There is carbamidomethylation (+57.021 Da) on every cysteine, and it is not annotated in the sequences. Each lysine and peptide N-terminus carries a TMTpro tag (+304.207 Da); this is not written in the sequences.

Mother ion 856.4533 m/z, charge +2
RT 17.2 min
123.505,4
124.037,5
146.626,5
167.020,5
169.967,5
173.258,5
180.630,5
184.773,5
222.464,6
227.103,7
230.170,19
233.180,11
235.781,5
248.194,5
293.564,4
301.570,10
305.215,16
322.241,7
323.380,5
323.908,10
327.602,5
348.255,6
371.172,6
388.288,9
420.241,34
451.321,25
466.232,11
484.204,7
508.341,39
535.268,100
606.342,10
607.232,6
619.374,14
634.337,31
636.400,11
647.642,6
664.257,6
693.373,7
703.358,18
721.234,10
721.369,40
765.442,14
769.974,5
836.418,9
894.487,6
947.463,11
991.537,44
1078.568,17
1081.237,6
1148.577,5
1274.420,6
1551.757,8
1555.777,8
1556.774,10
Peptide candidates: {"DDVSPEEQGK": "99%"}
Modifications: only the fixed ones
Monoisotopic mass: 1710.8921 Da
Explained intensity: 65%
Backbone bonds with an ion: 9 of 9
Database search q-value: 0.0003
Matched peaks:
ion	m/z
internal-PE	227.103
cleaved tag	305.215
b1	420.241
y1	451.321
internal-PEEQ	484.204
y2	508.341
b2	535.268
a3	606.342
y3-17	619.374
b3	634.337
y3	636.400
a4	693.373
b4-18	703.358
b4	721.369
y4	765.442
y5	894.487
b6	947.463
y6	991.537
y7	1078.568

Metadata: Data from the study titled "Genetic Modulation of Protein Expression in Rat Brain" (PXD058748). The sample was sourced from Rattus norvegicus. The sample: material: whole brain. The proteins had been digested by trypsin. Fragmentation: HCD; instrument: Orbitrap Fusion.